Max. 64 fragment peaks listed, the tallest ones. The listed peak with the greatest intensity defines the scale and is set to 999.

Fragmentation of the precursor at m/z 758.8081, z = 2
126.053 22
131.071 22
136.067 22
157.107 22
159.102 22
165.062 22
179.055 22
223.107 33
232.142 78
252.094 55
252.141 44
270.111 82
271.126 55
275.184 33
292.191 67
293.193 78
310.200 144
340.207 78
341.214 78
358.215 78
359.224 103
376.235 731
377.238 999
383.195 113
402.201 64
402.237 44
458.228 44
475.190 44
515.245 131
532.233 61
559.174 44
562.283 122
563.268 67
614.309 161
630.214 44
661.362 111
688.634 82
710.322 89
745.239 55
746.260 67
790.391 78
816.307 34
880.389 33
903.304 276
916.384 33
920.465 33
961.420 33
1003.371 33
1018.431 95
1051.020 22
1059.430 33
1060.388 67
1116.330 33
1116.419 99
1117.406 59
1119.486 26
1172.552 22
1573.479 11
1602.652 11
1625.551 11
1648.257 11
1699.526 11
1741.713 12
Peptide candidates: {"(ac)-ASSLGGVSADAC(cam)S(ph)GR": 0.99}
Mass error: -0.6 ppm | Matched intensity: 25% | Cleavages seen: 8 of 14 | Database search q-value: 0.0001 | Neutral mass: 1515.602 Da
Peak annotations:
mz,ion
232.142,y2
559.174,y4
630.214,y5
745.239,y6
903.304,y8
1116.419,y11
458.228,b5
515.245,b6
614.309,b7
532.233,y5-H3PO4
961.420,y10-H3PO4
1018.431,y11-H3PO4
270.111,b3-H2O
383.195,b4-H2O

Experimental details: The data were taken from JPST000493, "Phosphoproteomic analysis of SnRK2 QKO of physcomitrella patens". Sample details: organism: Physcomitrella patens. The digestion used trypsin. The instrument was TripleTOF 5600.